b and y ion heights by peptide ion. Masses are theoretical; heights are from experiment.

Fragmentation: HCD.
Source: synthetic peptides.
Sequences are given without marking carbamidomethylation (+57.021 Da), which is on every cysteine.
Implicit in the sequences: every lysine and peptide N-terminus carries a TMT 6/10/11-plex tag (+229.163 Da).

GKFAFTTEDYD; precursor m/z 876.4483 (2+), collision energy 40
```
x = 287.192 | i = 0.133 | id = b_1
x = 297.108 | i = 0.213 | id = y_2
x = 505.315 | i = 1.000 | id = b_5++
x = 555.839 | i = 0.720 | id = b_6++
x = 606.363 | i = 0.333 | id = b_7++
x = 644.450 | i = 0.267 | id = b_2
x = 670.884 | i = 0.320 | id = b_8++
x = 728.398 | i = 0.960 | id = b_9++
x = 791.518 | i = 0.280 | id = b_3
x = 862.555 | i = 0.293 | id = b_4
x = 1009.624 | i = 0.147 | id = b_5
x = 1110.671 | i = 0.053 | id = b_6
x = 1211.719 | i = 0.027 | id = b_7
x = 1455.788 | i = 0.027 | id = b_9
```

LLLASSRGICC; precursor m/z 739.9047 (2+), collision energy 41
```
x = 179.048 | i = 0.200 | id = y_1
x = 339.079 | i = 0.500 | id = y_2
x = 343.254 | i = 1.000 | id = b_1
x = 456.338 | i = 0.660 | id = b_2
x = 485.816 | i = 0.100 | id = b_7++
x = 514.327 | i = 0.100 | id = b_8++
x = 569.422 | i = 0.400 | id = b_3
x = 640.460 | i = 0.290 | id = b_4
x = 727.492 | i = 0.120 | id = b_5
x = 814.524 | i = 0.050 | id = b_6
x = 839.350 | i = 0.110 | id = y_7
x = 910.387 | i = 0.240 | id = y_8
x = 1023.471 | i = 0.210 | id = y_9
x = 1136.555 | i = 0.260 | id = y_10
```

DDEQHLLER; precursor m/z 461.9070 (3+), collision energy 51
```
x = 175.119 | i = 0.550 | id = y_1
x = 304.162 | i = 0.090 | id = y_2
x = 345.197 | i = 0.340 | id = b_1
x = 417.246 | i = 0.170 | id = y_3
x = 460.224 | i = 1.000 | id = b_2
x = 530.330 | i = 0.160 | id = y_4
x = 589.267 | i = 0.240 | id = b_3
x = 667.389 | i = 0.020 | id = y_5
x = 717.325 | i = 0.060 | id = b_4
```

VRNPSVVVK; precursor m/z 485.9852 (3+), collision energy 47
```
x = 243.174 | i = 0.400 | id = b_2++
x = 300.195 | i = 0.120 | id = b_3++
x = 329.239 | i = 0.200 | id = b_1
x = 376.276 | i = 1.000 | id = y_1
x = 392.237 | i = 0.430 | id = b_5++
x = 441.772 | i = 0.190 | id = b_6++
x = 475.344 | i = 0.600 | id = y_2
x = 485.340 | i = 0.080 | id = b_2
x = 486.308 | i = 0.050 | id = y_7++
x = 491.306 | i = 0.090 | id = b_7++
x = 574.413 | i = 0.370 | id = y_3
x = 599.383 | i = 0.060 | id = b_3
x = 673.481 | i = 0.110 | id = y_4
x = 783.467 | i = 0.090 | id = b_5
x = 882.536 | i = 0.100 | id = b_6
x = 981.604 | i = 0.050 | id = b_7
```

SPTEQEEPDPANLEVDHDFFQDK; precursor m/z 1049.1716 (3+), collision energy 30
```
x = 317.202 | i = 0.326 | id = b_1
x = 376.276 | i = 0.535 | id = y_1
x = 491.303 | i = 0.163 | id = y_2
x = 515.303 | i = 0.093 | id = b_3
x = 583.296 | i = 0.209 | id = y_7++
x = 619.361 | i = 0.233 | id = y_3
x = 640.809 | i = 0.070 | id = y_8++
x = 644.345 | i = 0.256 | id = b_4
x = 690.343 | i = 0.093 | id = y_9++
x = 754.865 | i = 0.070 | id = y_10++
x = 766.430 | i = 0.279 | id = y_4
x = 772.404 | i = 0.209 | id = b_5
x = 811.407 | i = 0.070 | id = y_11++
x = 868.428 | i = 0.070 | id = y_12++
x = 901.446 | i = 0.326 | id = b_6
x = 913.498 | i = 0.395 | id = y_5
x = 952.473 | i = 0.558 | id = y_14++
x = 1028.525 | i = 0.395 | id = y_6
x = 1030.489 | i = 0.860 | id = b_7
x = 1058.513 | i = 0.093 | id = y_16++
x = 1059.495 | i = 0.140 | id = b_17++
x = 1117.008 | i = 0.070 | id = b_18++
x = 1127.542 | i = 0.023 | id = b_8
x = 1165.584 | i = 0.233 | id = y_7
x = 1190.543 | i = 0.023 | id = b_19++
x = 1242.569 | i = 1.000 | id = b_9
x = 1280.611 | i = 0.302 | id = y_8
x = 1379.679 | i = 0.163 | id = y_9
x = 1385.620 | i = 0.023 | id = b_22++
x = 1410.659 | i = 0.070 | id = b_11
x = 1508.722 | i = 0.116 | id = y_10
x = 1524.702 | i = 0.070 | id = b_12
x = 1621.806 | i = 0.047 | id = y_11
x = 1637.786 | i = 0.023 | id = b_13
x = 1735.849 | i = 0.023 | id = y_12
x = 1865.897 | i = 0.023 | id = b_15
x = 1903.939 | i = 0.023 | id = y_14
```

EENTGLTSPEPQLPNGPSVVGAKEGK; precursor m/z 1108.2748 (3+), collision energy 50
```
x = 359.213 | i = 0.430 | id = b_1
x = 376.276 | i = 0.060 | id = y_1
x = 433.297 | i = 0.150 | id = y_2
x = 488.255 | i = 0.450 | id = b_2
x = 562.340 | i = 0.090 | id = y_3
x = 573.866 | i = 0.010 | id = y_7++
x = 602.298 | i = 0.480 | id = b_3
x = 703.346 | i = 0.350 | id = b_4
x = 760.367 | i = 1.000 | id = b_5
x = 873.452 | i = 0.400 | id = b_6
x = 919.598 | i = 0.050 | id = y_4
x = 974.499 | i = 0.160 | id = b_7
x = 990.635 | i = 0.030 | id = y_5
x = 1047.656 | i = 0.090 | id = y_6
x = 1061.531 | i = 0.080 | id = b_8
x = 1146.725 | i = 0.040 | id = y_7
x = 1287.627 | i = 0.030 | id = b_10
x = 1332.825 | i = 0.010 | id = y_9
```

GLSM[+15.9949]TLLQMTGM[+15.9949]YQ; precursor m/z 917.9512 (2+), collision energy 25
```
x = 147.076 | i = 0.190 | id = y_1
x = 310.140 | i = 1.000 | id = y_2
x = 400.276 | i = 0.080 | id = b_2
x = 457.175 | i = 0.130 | id = y_3
x = 514.197 | i = 0.240 | id = y_4
x = 615.244 | i = 0.380 | id = y_5
x = 735.391 | i = 0.100 | id = b_5
x = 746.285 | i = 0.270 | id = y_6
x = 848.475 | i = 0.540 | id = b_6
x = 874.343 | i = 0.160 | id = y_7
x = 961.559 | i = 0.810 | id = b_7
x = 987.427 | i = 0.100 | id = y_8
x = 1089.618 | i = 0.790 | id = b_8
x = 1220.658 | i = 0.520 | id = b_9
x = 1321.706 | i = 0.410 | id = b_10
x = 1378.727 | i = 0.170 | id = b_11
x = 1525.763 | i = 0.230 | id = b_12
```

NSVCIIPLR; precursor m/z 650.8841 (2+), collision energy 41
```
x = 175.119 | i = 0.740 | id = y_1
x = 288.203 | i = 0.030 | id = y_2
x = 344.213 | i = 0.210 | id = b_1
x = 385.256 | i = 0.340 | id = y_3
x = 431.245 | i = 0.310 | id = b_2
x = 498.340 | i = 0.100 | id = y_4
x = 530.314 | i = 0.460 | id = b_3
x = 611.424 | i = 0.070 | id = y_5
x = 690.344 | i = 1.000 | id = b_4
x = 771.455 | i = 0.120 | id = y_6
x = 803.428 | i = 0.460 | id = b_5
x = 870.523 | i = 0.070 | id = y_7
x = 916.512 | i = 0.160 | id = b_6
x = 957.555 | i = 0.130 | id = y_8
```

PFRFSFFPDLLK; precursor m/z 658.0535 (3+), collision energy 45
```
x = 315.700 | i = 0.140 | id = b_3++
x = 376.276 | i = 1.000 | id = y_1
x = 432.750 | i = 0.120 | id = b_5++
x = 474.291 | i = 0.170 | id = b_2
x = 489.360 | i = 0.540 | id = y_2
x = 506.284 | i = 0.120 | id = b_6++
x = 579.819 | i = 0.070 | id = b_7++
x = 602.444 | i = 0.500 | id = y_3
x = 630.393 | i = 0.060 | id = b_3
x = 685.858 | i = 0.340 | id = b_9++
x = 717.471 | i = 0.290 | id = y_4
x = 814.524 | i = 0.290 | id = y_5
x = 864.493 | i = 0.090 | id = b_5
x = 1011.561 | i = 0.150 | id = b_6
x = 1158.630 | i = 0.090 | id = b_7
x = 1370.709 | i = 0.240 | id = b_9
```

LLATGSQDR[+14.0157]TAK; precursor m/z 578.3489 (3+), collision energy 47
```
x = 343.254 | i = 1.000 | id = b_1
x = 359.742 | i = 0.370 | id = y_4++
x = 376.276 | i = 0.570 | id = y_1
x = 447.313 | i = 0.570 | id = y_2
x = 456.338 | i = 0.630 | id = b_2
x = 527.375 | i = 0.510 | id = b_3
x = 548.361 | i = 0.550 | id = y_3
x = 628.423 | i = 0.200 | id = b_4
x = 639.354 | i = 0.100 | id = y_10++
x = 679.385 | i = 0.040 | id = b_11++
x = 685.445 | i = 0.240 | id = b_5
x = 695.896 | i = 0.090 | id = y_11++
x = 772.477 | i = 0.100 | id = b_6
x = 1015.562 | i = 0.100 | id = b_8
x = 1105.616 | i = 0.070 | id = y_8
```